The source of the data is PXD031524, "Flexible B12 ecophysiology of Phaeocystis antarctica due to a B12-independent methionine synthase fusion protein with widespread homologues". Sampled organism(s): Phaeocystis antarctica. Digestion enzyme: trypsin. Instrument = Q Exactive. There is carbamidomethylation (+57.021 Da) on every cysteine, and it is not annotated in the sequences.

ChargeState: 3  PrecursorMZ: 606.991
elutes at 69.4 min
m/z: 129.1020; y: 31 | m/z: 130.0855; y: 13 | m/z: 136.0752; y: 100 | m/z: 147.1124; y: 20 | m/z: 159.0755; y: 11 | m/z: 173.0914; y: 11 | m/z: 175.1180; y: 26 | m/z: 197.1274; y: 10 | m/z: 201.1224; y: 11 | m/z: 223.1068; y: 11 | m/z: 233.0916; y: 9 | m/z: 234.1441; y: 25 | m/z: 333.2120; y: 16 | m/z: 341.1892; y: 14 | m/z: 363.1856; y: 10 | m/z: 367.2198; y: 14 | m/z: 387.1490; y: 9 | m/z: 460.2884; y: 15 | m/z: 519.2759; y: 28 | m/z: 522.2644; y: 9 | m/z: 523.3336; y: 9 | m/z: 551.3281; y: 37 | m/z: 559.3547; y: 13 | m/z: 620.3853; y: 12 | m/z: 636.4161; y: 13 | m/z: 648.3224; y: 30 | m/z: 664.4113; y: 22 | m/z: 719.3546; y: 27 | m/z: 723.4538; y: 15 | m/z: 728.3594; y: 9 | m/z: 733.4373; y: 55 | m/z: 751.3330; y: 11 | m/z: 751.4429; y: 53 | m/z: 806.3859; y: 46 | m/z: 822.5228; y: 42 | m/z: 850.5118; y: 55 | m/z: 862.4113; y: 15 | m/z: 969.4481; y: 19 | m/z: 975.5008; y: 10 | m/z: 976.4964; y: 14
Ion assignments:
129.1020,y(1)-H2O
130.0855,y(1)-NH3
136.0752,immonium Y
147.1124,y(1)
159.0755,internal SA
201.1224,internal IS
234.1441,y(2)
333.2120,y(3)
341.1892,b(3)
367.2198,b(7)-H2O(2+)
387.1490,internal AEGE
519.2759,y(5)
523.3336,a(5)
551.3281,b(5)
636.4161,a(6)
648.3224,y(6)
664.4113,b(6)
719.3546,y(7)
723.4538,a(7)
733.4373,b(7)-H2O
751.4429,b(7)
806.3859,y(8)
850.5118,b(8)
969.4481,y(9)
Proposed peptide: (+42.01)-AARPLISVYSAEGEVSK (prob. 0.99)
Formula: C80H131N21O27 | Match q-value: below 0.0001 | Protein: Large ribosomal subunit protein uL4 C-terminal domain-containing protein (PANT1444_LOCUS7470, A0A7S0EDW9) | Position in protein: 2-18 | Protein's organism: Phaeocystis antarctica